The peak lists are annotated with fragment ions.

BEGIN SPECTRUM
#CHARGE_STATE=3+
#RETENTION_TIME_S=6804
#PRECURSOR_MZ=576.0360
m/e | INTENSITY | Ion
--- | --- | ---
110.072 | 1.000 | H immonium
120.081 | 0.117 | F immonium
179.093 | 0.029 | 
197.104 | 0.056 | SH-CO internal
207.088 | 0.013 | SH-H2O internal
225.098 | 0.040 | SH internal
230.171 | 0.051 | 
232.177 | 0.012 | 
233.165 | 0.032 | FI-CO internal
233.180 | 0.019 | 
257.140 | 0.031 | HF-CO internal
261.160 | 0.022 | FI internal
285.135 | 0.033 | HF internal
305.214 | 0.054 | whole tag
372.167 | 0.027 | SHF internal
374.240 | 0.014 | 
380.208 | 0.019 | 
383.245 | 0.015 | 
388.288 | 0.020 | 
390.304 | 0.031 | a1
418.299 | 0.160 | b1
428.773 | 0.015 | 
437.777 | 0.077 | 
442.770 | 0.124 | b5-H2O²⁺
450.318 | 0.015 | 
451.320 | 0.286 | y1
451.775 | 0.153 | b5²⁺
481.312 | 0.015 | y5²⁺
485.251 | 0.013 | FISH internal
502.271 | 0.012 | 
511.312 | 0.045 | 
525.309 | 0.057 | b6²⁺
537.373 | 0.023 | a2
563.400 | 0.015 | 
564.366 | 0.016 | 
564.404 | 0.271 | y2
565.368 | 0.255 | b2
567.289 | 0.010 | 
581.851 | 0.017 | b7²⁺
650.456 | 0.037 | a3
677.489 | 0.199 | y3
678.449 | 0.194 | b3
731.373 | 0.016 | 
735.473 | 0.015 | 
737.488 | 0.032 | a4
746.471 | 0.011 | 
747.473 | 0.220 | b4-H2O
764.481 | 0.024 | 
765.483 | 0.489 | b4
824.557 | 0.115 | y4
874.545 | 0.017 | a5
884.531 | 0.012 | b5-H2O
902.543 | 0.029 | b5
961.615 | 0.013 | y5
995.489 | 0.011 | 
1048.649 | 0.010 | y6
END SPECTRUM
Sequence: (+304.21)-LFISHFLLK(+304.21)
Certainty: confident, 99%
Chemical formula: C73[13C]14H138N14[15N]4O17
Theoretical neutral mass: 1725.0838 Da
Share of listed intensity explained: 90%
Bond coverage: 8 of 8
Taxon: Homo sapiens
Precursor neutral mass: 1725.086 Da

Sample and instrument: Host proteins cross-linked to influenza A haemagglutinin were knocked down by siRNA in A549 cells, and the effect on the host proteome and on haemagglutinin glycosylation after infection was measured. Full proteome and glycopeptide-enriched samples were TMT-labelled, pooled and pre-fractionated before LC-MS/MS; these runs are full-proteome fractions of one TMT set. Enzyme used for proteolysis: trypsin. Precursor fragmentation: HCD.